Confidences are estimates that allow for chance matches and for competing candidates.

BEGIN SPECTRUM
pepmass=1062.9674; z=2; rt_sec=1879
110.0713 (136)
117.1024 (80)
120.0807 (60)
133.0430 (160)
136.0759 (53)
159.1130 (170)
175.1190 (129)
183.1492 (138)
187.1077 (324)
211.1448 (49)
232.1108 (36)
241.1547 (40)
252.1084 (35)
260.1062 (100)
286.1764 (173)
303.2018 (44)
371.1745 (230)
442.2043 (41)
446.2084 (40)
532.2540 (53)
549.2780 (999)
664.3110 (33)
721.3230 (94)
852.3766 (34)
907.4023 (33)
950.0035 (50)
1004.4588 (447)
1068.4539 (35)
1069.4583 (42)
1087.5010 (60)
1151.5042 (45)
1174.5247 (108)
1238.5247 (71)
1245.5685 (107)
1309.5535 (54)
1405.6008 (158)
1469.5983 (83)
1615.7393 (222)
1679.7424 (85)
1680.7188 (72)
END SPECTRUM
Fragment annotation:
  175.1190 y1 +R
  549.2780 y4 +PNY
  664.3110 y5 +D
  721.3230 y6 +G
  907.4023 y7 +W
  1004.4588 y8 +P
  1151.5042 y9 +M[+15.9949]
  1238.5247 y10 +S
  1309.5535 y11 +A
  1469.5983 y12 +C[+57.0215]
  1679.7424 y14 +PI
  187.1077 b2 +SV
  286.1764 b3 +V
  446.2084 b4 +C[+57.0215]
  532.2540 y4-NH3
  1087.5010 y9-CH4SO
  1174.5247 y10-CH4SO
  1245.5685 y11-CH4SO
  1405.6008 y12-CH4SO
  1615.7393 y14-CH4SO
  159.1130 a2
  183.1492 internal-PI-CO
  211.1448 internal-PI
  232.1108 internal-VC[+57.0215]-CO
  260.1062 internal-VC[+57.0215]
  371.1745 internal-C[+57.0215]PI
  133.0430 immonium C(cam)
  136.0759 immonium Y
Peptide call: SVVC[+57.0215]PIC[+57.0215]ASM[+15.9949]PWGDPNYR
ID confidence: 99%
Mods: carbamidomethylation on C4, carbamidomethylation on C7 and oxidation on M10 | Intensity explained: 86% | Backbone bonds with an ion: 13 of 17 | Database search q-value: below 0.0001 | Protein match: E3 ubiquitin-protein ligase RNF114 (RNF114, Q9Y508) | Precursor neutral mass: 2123.920 Da | Order taken from the database: S1-V2, P5-I6, P15-Y17

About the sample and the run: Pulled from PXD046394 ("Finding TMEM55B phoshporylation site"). Sample source (organism): Homo sapiens. Sample conditions: strain: U2OS; material: cells; genotype: TMEM55B wild type-GFP expression (adenovirus); treatment: sodium arsenite; dose: 300 µM; time: 2 h; extract: GFP pull-down, gel band, chymotrypsin digest. Fragmentation by HCD; spectra measured on Orbitrap Fusion Lumos.